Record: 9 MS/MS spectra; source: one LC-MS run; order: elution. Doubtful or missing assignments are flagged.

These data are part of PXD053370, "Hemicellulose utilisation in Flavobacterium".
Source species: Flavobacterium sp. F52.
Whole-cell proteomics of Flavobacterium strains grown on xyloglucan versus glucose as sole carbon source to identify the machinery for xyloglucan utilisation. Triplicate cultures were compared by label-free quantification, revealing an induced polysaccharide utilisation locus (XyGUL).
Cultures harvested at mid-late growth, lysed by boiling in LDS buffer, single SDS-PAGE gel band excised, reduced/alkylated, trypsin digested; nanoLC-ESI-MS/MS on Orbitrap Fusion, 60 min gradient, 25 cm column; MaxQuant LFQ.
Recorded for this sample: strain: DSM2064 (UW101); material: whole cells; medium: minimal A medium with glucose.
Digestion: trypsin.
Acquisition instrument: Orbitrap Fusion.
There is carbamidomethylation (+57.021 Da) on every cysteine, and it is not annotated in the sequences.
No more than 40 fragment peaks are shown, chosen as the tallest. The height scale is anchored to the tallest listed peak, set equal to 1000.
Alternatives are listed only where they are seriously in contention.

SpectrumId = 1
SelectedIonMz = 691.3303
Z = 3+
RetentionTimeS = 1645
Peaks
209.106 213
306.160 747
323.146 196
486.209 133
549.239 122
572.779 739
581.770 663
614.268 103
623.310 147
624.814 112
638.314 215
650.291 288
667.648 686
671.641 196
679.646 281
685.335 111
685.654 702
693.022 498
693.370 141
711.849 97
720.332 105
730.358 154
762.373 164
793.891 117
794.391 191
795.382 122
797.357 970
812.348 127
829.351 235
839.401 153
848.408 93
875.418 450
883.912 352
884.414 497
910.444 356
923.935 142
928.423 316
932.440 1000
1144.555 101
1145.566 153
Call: AHNYQTNVPHIFTAGDMR
ID confidence: confident
Precursor error: -0.2 ppm | Backbone bonds with an ion: 12 of 17 | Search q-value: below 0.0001 | Residues the ladder does not order: T6-N7, P9-H10, A14-D16, M17-R18
Ion assignments: 306.16 (y2), 549.24 (y5), 650.29 (y6), 797.36 (y7), 910.44 (y8), 1144.56 (y10), 572.78 (y10++), 793.89 (y14++), 875.42 (y15++), 932.44 (y16++), 667.65 (y17+++), 209.11 (b2), 323.15 (b3), 486.21 (b4), 614.27 (b5), 829.35 (b7), 928.42 (b8), 581.77 (b10++), 638.31 (b11++), 711.85 (b12++), 762.37 (b13++), 883.91 (b16++), 923.94 (y16-NH3++), 685.34 (p-H2O+++), 685.65 (p-NH3+++), 794.39 (y14++ M+1), 884.41 (b16++ M+1)

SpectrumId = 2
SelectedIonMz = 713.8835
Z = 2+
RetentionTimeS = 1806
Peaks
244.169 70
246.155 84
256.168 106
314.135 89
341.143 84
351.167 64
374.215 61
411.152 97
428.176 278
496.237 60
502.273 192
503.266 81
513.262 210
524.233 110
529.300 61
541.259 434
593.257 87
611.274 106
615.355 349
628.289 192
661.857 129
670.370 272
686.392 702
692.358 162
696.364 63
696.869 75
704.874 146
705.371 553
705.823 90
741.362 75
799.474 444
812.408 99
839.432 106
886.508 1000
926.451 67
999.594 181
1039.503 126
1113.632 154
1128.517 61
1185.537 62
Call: SPENLSLALQQAR
ID confidence: confident
Precursor error: -3.6 ppm | Backbone bonds with an ion: 10 of 12 | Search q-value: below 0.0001 | Residues the ladder does not order: P2-E3, A12-R13
Ion assignments: 246.16 (y2), 374.22 (y3), 502.27 (y4), 615.36 (y5), 686.39 (y6), 799.47 (y7), 886.51 (y8), 999.59 (y9), 1113.63 (y10), 670.37 (y12++), 314.14 (b3), 428.18 (b4), 541.26 (b5), 628.29 (b6), 812.41 (b8), 661.86 (y12-NH3++), 411.15 (b4-NH3), 524.23 (b5-NH3), 513.26 (a5), 704.87 (p-H2O++), 705.37 (p-NH3++), 341.14 (internal PEN)

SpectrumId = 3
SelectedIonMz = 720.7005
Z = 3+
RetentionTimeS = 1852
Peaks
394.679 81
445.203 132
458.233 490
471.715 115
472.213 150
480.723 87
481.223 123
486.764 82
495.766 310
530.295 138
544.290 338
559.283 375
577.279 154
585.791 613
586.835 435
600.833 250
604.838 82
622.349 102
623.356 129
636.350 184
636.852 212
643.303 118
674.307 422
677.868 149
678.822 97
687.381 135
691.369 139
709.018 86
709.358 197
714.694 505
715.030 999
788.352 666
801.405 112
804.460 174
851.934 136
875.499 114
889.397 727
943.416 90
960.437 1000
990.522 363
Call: FKTSGLGIADPIATNDTPEGR
ID confidence: confident
Precursor error: -2.9 ppm | Backbone bonds with an ion: 11 of 20 | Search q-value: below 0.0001 | Residues the ladder does not order: F1-G7, P18-R21
Ion assignments: 458.23 (y4), 559.28 (y5), 674.31 (y6), 788.35 (y7), 394.68 (y7++), 889.40 (y8), 445.20 (y8++), 960.44 (y9), 480.72 (y9++), 585.79 (y11++), 643.30 (y12++), 678.82 (y13++), 691.37 (b7), 804.46 (b8), 875.50 (b9), 990.52 (b10), 495.77 (b10++), 544.29 (b11++), 600.83 (b12++), 636.35 (b13++), 801.41 (b16++), 851.93 (b17++), 943.42 (y9-NH3), 471.72 (y9-H2O++), 472.21 (y9-NH3++), 577.28 (y11-NH3++), 486.76 (b10-H2O++), 677.87 (b14-H2O++), 714.69 (p-H2O+++), 715.03 (p-NH3+++), 636.85 (b13++ M+1)

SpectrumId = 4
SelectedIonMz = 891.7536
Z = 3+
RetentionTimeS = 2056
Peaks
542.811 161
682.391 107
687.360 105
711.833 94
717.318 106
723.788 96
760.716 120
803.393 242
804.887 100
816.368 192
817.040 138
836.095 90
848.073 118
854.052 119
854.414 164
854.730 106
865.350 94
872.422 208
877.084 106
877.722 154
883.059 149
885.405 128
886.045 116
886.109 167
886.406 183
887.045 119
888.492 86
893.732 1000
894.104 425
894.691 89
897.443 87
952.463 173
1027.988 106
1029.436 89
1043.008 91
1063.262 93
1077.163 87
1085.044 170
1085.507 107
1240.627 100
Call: INDYNFYHSIQNRPEMVFEEK
ID confidence: tentative
Ion assignments: 872.42 (y14++), 854.05 (y20+++)

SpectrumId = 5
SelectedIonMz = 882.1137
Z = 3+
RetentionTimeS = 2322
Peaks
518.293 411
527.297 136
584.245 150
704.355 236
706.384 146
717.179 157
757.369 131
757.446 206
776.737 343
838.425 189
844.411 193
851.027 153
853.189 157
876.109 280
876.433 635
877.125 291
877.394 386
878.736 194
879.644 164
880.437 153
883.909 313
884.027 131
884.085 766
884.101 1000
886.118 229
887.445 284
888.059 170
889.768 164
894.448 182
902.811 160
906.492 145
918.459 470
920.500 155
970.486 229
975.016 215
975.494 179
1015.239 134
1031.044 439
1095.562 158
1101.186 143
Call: MSVHELLSNINQEDKTVPYAVEK
ID confidence: tentative
Ion assignments: 706.38 (y6), 906.49 (y8), 1031.04 (y18++), 1095.56 (y19++), 584.25 (b5), 876.11 (p-H2O+++), 876.43 (p-NH3+++)

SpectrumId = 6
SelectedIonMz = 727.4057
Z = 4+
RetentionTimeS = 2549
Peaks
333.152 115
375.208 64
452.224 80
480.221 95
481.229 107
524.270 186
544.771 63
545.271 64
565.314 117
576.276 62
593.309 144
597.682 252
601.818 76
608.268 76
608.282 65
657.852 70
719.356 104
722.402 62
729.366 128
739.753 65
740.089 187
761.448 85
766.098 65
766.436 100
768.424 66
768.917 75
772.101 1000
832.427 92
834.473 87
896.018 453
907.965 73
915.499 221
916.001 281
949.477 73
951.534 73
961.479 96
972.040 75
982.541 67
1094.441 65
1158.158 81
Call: AFNFLPPSIEPTATGHIIEQIEIIKK
ID confidence: tentative
Ion assignments: 761.45 (y13++), 896.02 (y16++), 597.68 (y16+++), 739.75 (y20+++), 772.10 (y21+++), 333.15 (b3), 480.22 (b4), 593.31 (b5), 951.53 (y17-H2O++), 576.28 (b5-NH3), 452.22 (a4), 565.31 (a5), 524.27 (internal PPSIE)

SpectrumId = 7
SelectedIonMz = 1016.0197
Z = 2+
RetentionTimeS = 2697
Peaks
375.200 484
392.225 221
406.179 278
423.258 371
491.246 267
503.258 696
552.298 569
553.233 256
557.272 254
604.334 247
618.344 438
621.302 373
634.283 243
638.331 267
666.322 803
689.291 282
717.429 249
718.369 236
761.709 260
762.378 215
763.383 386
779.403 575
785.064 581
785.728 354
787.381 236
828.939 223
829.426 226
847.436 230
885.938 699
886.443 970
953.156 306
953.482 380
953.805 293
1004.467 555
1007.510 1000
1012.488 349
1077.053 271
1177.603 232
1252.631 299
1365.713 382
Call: FINQYLDTEELLEYLK
ID confidence: fairly confident
Precursor error: +0.0 ppm | Backbone bonds with an ion: 7 of 15 | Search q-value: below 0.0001 | Residues the ladder does not order: F1-I2, D7-L12, Y14-K16
Ion assignments: 423.26 (y3), 552.30 (y4), 1252.63 (y10), 1365.71 (y11), 885.94 (y14++), 375.20 (b3), 503.26 (b4), 666.32 (b5), 779.40 (b6), 762.38 (b6-NH3), 1007.51 (p-NH3++), 886.44 (y14++ M+1)

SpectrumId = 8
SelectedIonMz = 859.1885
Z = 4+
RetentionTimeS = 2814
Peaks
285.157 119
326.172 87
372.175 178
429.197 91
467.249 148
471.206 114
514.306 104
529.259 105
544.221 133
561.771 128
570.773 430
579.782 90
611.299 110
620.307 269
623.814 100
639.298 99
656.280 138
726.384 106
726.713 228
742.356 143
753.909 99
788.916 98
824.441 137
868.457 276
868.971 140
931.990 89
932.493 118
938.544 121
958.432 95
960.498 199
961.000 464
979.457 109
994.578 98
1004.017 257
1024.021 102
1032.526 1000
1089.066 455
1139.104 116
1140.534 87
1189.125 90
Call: EEILEQDTVTVIGSGQSAAEVFFDLLQNRPK
ID confidence: fairly confident
Precursor error: -4.8 ppm | Backbone bonds with an ion: 12 of 30 | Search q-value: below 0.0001 | Residues the ladder does not order: E1-I3, L4-Q6, D7-T8, T10-V11, Q16-S17, A19-Q27, N28-K31
Ion assignments: 514.31 (y4), 788.92 (y13++), 824.44 (y14++), 931.99 (y16++), 960.50 (y17++), 1004.02 (y18++), 1032.53 (y19++), 1089.07 (y20++), 726.38 (y20+++), 1189.13 (y22++), 372.18 (b3), 742.36 (b6), 958.43 (b8), 1024.02 (y19-NH3++), 467.25 (b4-H2O), 1140.53 (b10-H2O), 726.71 (y20+++ M+1), 932.49 (y16++ M+1)

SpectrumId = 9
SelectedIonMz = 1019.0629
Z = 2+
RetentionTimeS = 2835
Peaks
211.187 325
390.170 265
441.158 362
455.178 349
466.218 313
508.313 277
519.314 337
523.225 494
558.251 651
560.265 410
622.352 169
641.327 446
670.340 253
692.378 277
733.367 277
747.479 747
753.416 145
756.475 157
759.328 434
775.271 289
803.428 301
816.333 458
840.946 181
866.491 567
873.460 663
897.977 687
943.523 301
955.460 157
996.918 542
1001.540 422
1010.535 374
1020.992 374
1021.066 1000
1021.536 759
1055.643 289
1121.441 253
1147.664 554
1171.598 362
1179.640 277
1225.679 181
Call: GGPSIEVLLDLALGNDAAIAK
ID confidence: tentative
Ion assignments: 943.52 (y10), 753.42 (b8), 866.49 (b9), 1010.54 (p-NH3++)